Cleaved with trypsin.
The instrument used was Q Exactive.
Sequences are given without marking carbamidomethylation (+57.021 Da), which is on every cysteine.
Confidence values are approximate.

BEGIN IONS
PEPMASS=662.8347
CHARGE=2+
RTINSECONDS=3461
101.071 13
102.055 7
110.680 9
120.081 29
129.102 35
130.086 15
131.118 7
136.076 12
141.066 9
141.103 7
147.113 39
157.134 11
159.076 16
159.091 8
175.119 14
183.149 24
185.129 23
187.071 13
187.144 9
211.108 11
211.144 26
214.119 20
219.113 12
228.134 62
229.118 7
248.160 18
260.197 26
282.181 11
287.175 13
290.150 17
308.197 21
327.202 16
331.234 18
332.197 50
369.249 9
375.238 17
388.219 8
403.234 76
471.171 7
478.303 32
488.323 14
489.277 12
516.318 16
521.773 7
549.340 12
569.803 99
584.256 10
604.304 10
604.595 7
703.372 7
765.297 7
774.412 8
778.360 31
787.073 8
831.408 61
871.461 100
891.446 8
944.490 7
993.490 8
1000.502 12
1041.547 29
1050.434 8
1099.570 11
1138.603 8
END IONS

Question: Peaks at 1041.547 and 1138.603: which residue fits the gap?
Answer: Between the peaks lies a gap of 97.056, matching proline (P), for which the residue mass is 97.053.

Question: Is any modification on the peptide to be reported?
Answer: The answer is no.

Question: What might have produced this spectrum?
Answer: GEPPLPEEDITK
Estimated confidence: 0.99

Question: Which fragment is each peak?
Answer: 102.06 = imm. E; 129.10 = y1-H2O; 130.09 = y1-NH3; 147.11 = y1; 159.08 = a2; 187.07 = b2; 248.16 = y2; 308.20 = int. PPL; 471.17 = int. PEED; 569.80 = y10²⁺; 584.26 = int. PEEDI; 831.41 = y7; 944.49 = y8; 1041.55 = y9; 1138.60 = y10

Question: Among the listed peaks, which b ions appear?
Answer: b2.

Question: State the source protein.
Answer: Eukaryotic translation initiation factor 3 subunit H (EIF3H, A0A8C4I728), residues 282 to 293.